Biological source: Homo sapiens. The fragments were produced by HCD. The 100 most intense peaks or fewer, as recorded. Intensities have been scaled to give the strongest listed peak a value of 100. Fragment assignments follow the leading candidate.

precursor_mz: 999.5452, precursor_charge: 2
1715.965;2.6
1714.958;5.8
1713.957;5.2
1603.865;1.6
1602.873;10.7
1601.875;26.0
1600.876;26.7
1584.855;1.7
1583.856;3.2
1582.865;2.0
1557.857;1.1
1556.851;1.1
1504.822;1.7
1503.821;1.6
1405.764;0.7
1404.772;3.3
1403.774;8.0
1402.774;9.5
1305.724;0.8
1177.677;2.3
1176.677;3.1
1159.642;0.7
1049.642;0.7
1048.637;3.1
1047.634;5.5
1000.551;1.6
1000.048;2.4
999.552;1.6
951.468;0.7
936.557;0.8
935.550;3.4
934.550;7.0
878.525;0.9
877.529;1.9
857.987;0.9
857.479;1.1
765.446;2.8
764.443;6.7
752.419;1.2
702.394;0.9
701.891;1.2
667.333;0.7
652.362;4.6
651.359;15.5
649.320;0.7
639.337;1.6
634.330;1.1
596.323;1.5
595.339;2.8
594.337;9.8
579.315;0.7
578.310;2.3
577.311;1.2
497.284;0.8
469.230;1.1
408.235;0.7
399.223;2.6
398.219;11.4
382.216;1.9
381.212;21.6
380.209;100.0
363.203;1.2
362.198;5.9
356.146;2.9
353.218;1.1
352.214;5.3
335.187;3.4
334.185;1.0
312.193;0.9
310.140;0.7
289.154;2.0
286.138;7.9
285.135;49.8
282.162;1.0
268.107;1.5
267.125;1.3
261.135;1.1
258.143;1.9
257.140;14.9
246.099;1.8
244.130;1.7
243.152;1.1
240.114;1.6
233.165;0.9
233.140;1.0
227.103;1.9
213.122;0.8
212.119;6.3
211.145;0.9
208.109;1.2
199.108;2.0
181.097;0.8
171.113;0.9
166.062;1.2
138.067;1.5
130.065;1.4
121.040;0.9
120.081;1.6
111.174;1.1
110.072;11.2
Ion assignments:
- 380.209: b3-H2O
- 285.135: b2
- 1600.876: y15
- 1601.875: y15 isotope
- 381.212: b3-H2O isotope
- 651.359: y6
- 257.140: a2
- 398.219: b3
- 110.072: H immonium
- 1602.873: y15 2nd isotope
- 594.337: y5
- 1402.774: y13
- 1403.774: y13 isotope
- 286.138: b2 isotope
- 934.550: y9
- 764.443: y7
- 1714.958: y16 isotope
- 1047.634: y10
- 1713.957: y16
- 652.362: y6 isotope
- 935.550: y9 isotope
- 1404.772: y13 2nd isotope
- 1583.856: y15-NH3
- 1048.637: y10 isotope
- 1176.677: y11
- 356.146: internal PEE
- 765.446: y7 isotope
- 595.339: y5 isotope
- 399.223: b3 isotope
- 1715.965: y16 2nd isotope
- 1000.048: precursor^2 isotope
- 578.310: b5-H2O
- 1177.677: y11 isotope
- 1582.865: y15-H2O
- 199.108: internal PT
- 258.143: a2 isotope
- 382.216: b3-H2O 2nd isotope
- 227.103: y2-NH3
- 877.529: y8
- 1584.855: y15-NH3 isotope
- 244.130: y2
- 1504.822: y14 isotope
- 999.552: precursor^2
- 120.081: F immonium
- 1603.865: y15 3rd isotope
- 1000.551: precursor^2 2nd isotope
- 639.337: internal PEELGL
- 1503.821: y14
- 596.323: b5
- 267.125: b2-H2O
- 577.311: y5-NH3
- 701.891: y13^2
- 752.419: y14^2
- 634.330: y6-NH3
- 857.479: y16^2
- 469.230: internal PEEL
- 702.394: y13^2 isotope
- 878.525: y8 isotope
- 211.145: internal LP
- 171.113: internal LG
- 312.193: internal LPT
- 857.987: y16^2 isotope
- 181.097: internal PT-H2O
- 936.557: y9 2nd isotope
- 497.284: y4
- 1305.724: y12
- 1159.642: y11-NH3
- 1405.764: y13 3rd isotope
- 667.333: internal PTPEEL
- 1049.642: y10 2nd isotope
- 951.468: b8
- 408.235: internal GPPR
- 579.315: b5-H2O isotope
Candidate sequences: {"HFLPTPEELGLLGPPRPQ": 0.99}
Mods: none; Calculated mass: 1997.0734 Da; Cleavages seen: 14 of 17; Protein: Interleukin-27 receptor subunit alpha (IL27RA, Q6UWB1); Location: 616-633; Taxon: Homo sapiens